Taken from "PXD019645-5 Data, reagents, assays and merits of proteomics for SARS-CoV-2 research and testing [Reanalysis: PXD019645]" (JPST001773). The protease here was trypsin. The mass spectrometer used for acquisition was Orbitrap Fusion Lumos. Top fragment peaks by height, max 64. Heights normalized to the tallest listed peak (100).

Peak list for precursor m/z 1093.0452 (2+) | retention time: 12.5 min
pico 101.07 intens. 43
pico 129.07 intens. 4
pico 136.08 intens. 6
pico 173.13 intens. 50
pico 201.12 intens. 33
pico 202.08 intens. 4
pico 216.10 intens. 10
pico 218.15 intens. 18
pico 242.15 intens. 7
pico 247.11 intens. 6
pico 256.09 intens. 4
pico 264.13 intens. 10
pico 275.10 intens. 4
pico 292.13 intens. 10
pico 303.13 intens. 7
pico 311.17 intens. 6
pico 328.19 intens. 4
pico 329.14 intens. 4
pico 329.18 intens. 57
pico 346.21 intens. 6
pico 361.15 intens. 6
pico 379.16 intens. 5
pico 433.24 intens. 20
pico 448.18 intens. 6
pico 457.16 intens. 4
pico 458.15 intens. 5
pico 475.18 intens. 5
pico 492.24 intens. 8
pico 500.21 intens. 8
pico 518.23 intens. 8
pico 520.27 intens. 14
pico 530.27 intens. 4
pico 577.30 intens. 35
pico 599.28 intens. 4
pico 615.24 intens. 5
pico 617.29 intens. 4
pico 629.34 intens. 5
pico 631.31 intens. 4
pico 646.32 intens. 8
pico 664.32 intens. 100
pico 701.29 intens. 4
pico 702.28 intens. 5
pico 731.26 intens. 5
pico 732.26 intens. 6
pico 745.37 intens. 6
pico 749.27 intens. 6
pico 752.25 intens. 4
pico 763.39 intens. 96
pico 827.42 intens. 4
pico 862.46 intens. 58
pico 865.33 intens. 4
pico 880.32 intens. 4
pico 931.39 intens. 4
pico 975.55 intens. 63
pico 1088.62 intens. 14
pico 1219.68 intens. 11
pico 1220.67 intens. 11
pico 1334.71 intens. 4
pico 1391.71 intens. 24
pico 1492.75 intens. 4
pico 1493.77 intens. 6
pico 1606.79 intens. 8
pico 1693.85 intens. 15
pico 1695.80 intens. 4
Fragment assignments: y2 = 218.15, y3 = 346.21, y4 = 433.24, y5 = 520.27, y6 = 577.30, y7 = 664.32, y8 = 763.39, y9 = 862.46, y10 = 975.55, y11 = 1088.62, y12 = 1219.68, y13 = 1334.71, y14 = 1391.71, y15 = 1492.75, y16 = 1606.79, y17 = 1693.85, b2 = 201.12, b3 = 329.18, b4 = 492.24, y7-H2O = 646.32, y8-H2O = 745.37, b3-H2O = 311.17, a2 = 173.13, internal SN = 202.08, internal NT = 216.10, internal LQ = 242.15, internal QY-CO = 264.13, internal QY = 292.13, internal SNT = 303.13, internal QYS-H2O = 361.15, internal QYS = 379.16, imm(Q) = 101.07, imm(Y) = 136.08, y12 iso1 = 1220.67
Rank 1: SLQYSNTGDMILVVSGSSQAK
Conf.: 99%
Could also be: none found
Elemental formula: C92H153N25O34S
Cleavages seen: 18 of 20
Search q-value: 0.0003
Residues the ladder does not order: S1-L2, A20-K21